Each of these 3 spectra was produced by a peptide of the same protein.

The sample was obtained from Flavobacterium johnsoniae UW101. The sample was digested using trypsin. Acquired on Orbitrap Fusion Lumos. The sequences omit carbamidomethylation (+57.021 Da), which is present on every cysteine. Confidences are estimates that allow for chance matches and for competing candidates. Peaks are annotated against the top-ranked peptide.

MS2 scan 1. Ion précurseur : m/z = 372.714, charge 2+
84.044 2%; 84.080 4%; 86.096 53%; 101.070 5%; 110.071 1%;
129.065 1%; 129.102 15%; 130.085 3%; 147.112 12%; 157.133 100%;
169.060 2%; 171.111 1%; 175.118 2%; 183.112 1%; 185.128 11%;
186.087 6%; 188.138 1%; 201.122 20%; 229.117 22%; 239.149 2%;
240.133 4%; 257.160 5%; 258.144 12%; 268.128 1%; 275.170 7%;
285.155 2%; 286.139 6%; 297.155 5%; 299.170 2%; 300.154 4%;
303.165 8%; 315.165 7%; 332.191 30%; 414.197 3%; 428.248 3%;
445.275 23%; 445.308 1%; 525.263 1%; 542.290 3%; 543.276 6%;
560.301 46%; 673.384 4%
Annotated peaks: 147.112 [y1 +K] | 275.170 [y2 +Q] | 332.191 [y3 +G] | 445.275 [y4 +L] | 560.301 [y5 +D] | 673.384 [y6 +I] | 185.128 [b2 +AI] | 300.154 [b3 +D] | 129.102 [y1-H2O] | 130.085 [y1-NH3] | 257.160 [y2-H2O] | 258.144 [y2-NH3] | 315.165 [y3-NH3] | 428.248 [y4-NH3] | 542.290 [y5-H2O] | 543.276 [y5-NH3] | 157.133 [a2] | 171.111 [LG internal] | 186.087 [GQ internal] | 201.122 [ID-CO internal] | 229.117 [ID internal] | 286.139 [DLG internal] | 299.170 [LGQ internal] | 414.197 [DLGQ internal] | 84.044 [imm Q-NH3] | 84.080 [imm K-NH3] | 86.096 [imm L/I] | 101.070 [imm Q]
Proposed peptide: AIDLGQK - 0.99

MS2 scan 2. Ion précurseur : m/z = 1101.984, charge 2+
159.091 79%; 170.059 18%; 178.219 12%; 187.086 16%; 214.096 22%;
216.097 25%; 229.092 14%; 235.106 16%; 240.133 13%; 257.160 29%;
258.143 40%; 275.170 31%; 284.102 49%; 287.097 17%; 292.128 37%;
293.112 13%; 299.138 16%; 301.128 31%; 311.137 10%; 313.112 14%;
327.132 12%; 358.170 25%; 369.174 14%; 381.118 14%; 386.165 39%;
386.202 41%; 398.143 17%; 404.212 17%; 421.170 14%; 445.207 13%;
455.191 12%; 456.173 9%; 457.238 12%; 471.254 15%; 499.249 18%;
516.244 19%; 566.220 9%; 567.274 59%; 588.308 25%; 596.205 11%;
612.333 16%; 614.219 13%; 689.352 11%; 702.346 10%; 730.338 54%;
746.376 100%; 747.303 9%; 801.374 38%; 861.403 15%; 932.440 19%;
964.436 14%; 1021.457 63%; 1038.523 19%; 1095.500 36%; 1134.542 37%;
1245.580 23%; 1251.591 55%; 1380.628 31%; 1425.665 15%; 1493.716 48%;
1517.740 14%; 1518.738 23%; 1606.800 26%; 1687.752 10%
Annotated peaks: 275.170 [y2 +QK] | 404.212 [y3 +E] | 567.274 [y4 +Y] | 730.338 [y5 +Y] | 801.374 [y6 +A] | 964.436 [y7 +Y] | 1021.457 [y8 +G] | 1134.542 [y9 +L] | 1425.665 [y11 +YQ] | 1687.752 [y13 +DF] | 301.128 [b2 +WN] | 257.160 [y2-H2O] | 258.143 [y2-NH3] | 386.202 [y3-H2O] | 1245.580 [y10-NH3] | 284.102 [b2-NH3] | 398.143 [b3-NH3] | 614.219 [b5-NH3] | 292.128 [GYA internal] | 421.170 [YEQ internal] | 455.191 [GYAY internal] | 456.173 [YYE internal] | 159.091 [imm W]
Proposed peptide: WNNTDFYQLGYAYYEQK - 0.99

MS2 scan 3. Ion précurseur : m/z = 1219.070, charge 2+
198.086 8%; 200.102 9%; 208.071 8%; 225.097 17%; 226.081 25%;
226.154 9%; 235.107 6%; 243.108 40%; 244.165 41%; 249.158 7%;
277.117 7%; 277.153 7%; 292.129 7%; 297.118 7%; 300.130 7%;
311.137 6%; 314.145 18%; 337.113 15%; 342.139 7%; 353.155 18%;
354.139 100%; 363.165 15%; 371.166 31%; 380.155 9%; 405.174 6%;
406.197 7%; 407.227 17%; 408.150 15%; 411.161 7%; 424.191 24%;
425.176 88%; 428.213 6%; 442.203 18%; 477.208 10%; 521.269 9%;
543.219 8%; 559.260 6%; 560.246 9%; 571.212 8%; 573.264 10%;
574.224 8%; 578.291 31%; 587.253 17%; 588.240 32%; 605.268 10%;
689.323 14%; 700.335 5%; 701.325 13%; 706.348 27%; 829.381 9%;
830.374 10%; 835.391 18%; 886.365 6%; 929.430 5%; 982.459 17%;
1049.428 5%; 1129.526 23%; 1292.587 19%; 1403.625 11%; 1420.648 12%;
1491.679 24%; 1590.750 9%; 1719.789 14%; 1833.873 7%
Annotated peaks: 244.165 [y2 +PK] | 407.227 [y3 +Y] | 521.269 [y4 +N] | 578.291 [y5 +G] | 706.348 [y6 +Q] | 835.391 [y7 +E] | 982.459 [y8 +F] | 1129.526 [y9 +F] | 1292.587 [y10 +Y] | 1420.648 [y11 +Q] | 1491.679 [y12 +A] | 1590.750 [y13 +V] | 1719.789 [y14 +E] | 243.108 [b2 +QN] | 371.166 [b3 +Q] | 442.203 [b4 +A] | 605.268 [b5 +Y] | 226.154 [y2-H2O] | 689.323 [y6-NH3] | 1403.625 [y11-NH3] | 225.097 [b2-H2O] | 226.081 [b2-NH3] | 353.155 [b3-H2O] | 354.139 [b3-NH3] | 424.191 [b4-H2O] | 425.176 [b4-NH3] | 587.253 [b5-H2O] | 588.240 [b5-NH3] | 700.335 [b6-H2O] | 701.325 [b6-NH3] | 829.381 [b7-H2O] | 929.430 [b8-NH3] | 200.102 [QA internal] | 235.107 [AY internal] | 249.158 [YI-CO internal] | 277.117 [FE internal] | 277.153 [YI internal] | 292.129 [QY internal] | 300.130 [QGN internal] | 311.137 [YF internal] | 314.145 [NQA internal] | 363.165 [QAY internal] | 405.174 [FEQ internal] | 406.197 [YIE internal] | 428.213 [EVAQ internal] | 477.208 [NQAY internal]
Proposed peptide: QNQAYIEVAQYFFEQGNYPK - 0.99

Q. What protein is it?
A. Tetratricopeptide TPR_2 repeat protein (Fjoh_2246, A5FHQ3).

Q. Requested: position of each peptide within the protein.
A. QNQAYIEVAQYFFEQGNYPK (102-121), AIDLGQK (227-233), WNNTDFYQLGYAYYEQK (277-293).

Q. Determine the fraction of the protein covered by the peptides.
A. 44 of the 1004 residues, or 4%.